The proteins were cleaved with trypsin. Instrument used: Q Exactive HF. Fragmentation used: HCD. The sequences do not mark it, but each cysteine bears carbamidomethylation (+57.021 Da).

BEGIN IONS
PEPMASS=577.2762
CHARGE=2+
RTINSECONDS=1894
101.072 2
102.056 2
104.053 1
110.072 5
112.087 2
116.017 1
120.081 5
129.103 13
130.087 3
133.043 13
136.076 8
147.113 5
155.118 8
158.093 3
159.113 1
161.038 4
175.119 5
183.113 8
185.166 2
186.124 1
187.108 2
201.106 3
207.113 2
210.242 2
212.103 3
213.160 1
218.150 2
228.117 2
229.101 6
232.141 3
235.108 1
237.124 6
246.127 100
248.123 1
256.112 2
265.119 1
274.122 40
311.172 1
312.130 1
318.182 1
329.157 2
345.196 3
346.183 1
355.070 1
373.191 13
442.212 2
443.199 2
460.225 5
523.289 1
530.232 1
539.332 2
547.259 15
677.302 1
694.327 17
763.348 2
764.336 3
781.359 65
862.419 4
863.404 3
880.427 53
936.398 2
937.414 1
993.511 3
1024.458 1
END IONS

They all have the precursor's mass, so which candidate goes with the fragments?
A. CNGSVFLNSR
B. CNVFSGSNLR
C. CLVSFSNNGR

The answer is CLVSFSNNGR, option C.

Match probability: 0.99
Identified fragments:
  112.087 imm(R-NH3)
  120.081 imm(F)
  133.043 a1
  158.093 y1-NH3
  159.113 internal VS-CO
  175.119 y1
  185.166 internal LV-CO
  187.108 internal VS
  207.113 internal SF-CO
  213.160 internal LV
  232.141 y2
  235.108 internal SF
  246.127 a2
  256.112 b2-H2O
  274.122 b2
  329.157 y3-NH3
  345.196 a3
  346.183 y3
  373.191 b3
  442.212 b4-H2O
  443.199 y4-NH3
  460.225 b4
  530.232 y5-NH3
  547.259 y5
  677.302 y6-NH3
  694.327 b6
  763.348 y7-H2O
  764.336 y7-NH3
  781.359 y7
  862.419 y8-H2O
  863.404 y8-NH3
  880.427 y8
  993.511 y9